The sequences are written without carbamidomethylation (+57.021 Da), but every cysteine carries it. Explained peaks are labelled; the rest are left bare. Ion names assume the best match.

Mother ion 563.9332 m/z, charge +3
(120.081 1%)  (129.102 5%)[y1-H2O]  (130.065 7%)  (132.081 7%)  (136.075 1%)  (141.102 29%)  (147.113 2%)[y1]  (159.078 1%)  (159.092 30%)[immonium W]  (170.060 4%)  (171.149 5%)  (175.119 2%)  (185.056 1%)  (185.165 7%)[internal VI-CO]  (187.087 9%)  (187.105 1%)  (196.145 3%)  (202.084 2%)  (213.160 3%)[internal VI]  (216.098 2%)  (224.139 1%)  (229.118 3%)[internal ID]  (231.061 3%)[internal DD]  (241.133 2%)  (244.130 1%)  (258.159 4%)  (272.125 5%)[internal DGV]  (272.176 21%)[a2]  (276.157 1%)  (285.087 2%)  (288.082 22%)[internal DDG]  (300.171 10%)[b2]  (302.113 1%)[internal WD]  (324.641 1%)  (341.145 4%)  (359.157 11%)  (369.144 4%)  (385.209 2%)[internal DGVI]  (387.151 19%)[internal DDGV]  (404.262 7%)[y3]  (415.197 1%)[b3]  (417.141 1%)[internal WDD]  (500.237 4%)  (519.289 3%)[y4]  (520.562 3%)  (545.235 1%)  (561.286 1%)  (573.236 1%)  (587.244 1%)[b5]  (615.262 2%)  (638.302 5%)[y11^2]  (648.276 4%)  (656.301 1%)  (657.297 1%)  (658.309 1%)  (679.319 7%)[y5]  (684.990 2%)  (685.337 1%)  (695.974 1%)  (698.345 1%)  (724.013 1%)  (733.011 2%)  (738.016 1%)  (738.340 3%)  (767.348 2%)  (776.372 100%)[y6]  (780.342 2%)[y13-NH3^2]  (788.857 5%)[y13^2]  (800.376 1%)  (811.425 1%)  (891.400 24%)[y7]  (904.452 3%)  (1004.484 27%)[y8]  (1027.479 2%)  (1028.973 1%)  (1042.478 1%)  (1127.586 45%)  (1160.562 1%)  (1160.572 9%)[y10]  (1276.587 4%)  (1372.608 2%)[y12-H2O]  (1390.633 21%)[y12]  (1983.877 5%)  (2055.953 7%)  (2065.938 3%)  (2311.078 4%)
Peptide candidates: {"LWDDGVIDPCDTRK": "99%"}
Formula: C72H112N20O25S | Precursor error: -3.0 ppm | Matched intensity: 61% | Precursor neutral mass: 1688.778 Da

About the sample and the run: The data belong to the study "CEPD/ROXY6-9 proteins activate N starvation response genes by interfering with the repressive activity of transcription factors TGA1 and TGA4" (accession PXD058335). The sample comes from Arabidopsis thaliana. Recorded for this sample: strain: Col-0; material: root; treatment: biotin 150 µM, 1 h; extract: streptavidin pull-down of biotinylated proteins. The proteins underwent trypsin digestion. Acquired on Q Exactive HF. The software merged each recognised isotope cluster into one peak at charge 1.